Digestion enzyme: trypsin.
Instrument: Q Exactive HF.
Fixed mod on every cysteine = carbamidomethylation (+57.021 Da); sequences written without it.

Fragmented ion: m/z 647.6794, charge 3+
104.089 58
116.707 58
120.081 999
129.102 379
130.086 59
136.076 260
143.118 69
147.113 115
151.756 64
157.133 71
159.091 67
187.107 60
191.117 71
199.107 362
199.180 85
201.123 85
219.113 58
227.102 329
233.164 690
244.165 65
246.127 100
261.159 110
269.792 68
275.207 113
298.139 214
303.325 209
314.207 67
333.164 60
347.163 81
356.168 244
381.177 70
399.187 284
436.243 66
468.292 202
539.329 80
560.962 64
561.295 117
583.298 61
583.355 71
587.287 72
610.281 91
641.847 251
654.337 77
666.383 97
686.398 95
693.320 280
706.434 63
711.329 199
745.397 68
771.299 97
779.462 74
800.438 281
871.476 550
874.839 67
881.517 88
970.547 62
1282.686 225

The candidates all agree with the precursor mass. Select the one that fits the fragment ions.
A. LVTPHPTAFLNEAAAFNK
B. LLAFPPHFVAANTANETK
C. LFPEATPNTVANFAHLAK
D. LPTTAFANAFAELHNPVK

C fits best. Match counts for b and y ions: 3 for A, 3 for B, 11 for C and 1 for D.

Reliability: 99%
Ion assignments:
* 120.081 = imm. F
* 129.102 = y1-H2O
* 130.086 = y1-NH3
* 147.113 = y1
* 191.117 = int FA-CO
* 199.107 = int TP
* 201.123 = y2-NH3
* 219.113 = int FA
* 227.102 = int PE
* 233.164 = a2
* 261.159 = b2
* 298.139 = int PEA
* 314.207 = y3-NH3
* 356.168 = int FAH
* 399.187 = int PEAT
* 436.243 = y8(2+)
* 468.292 = y4
* 539.329 = y5
* 560.962 = y16(3+)
* 561.295 = y16(3+) isotope
* 610.281 = int PEATPN
* 641.847 = y12(2+)
* 686.398 = y6
* 800.438 = y7
* 871.476 = y8
* 970.547 = y9
* 1282.686 = y12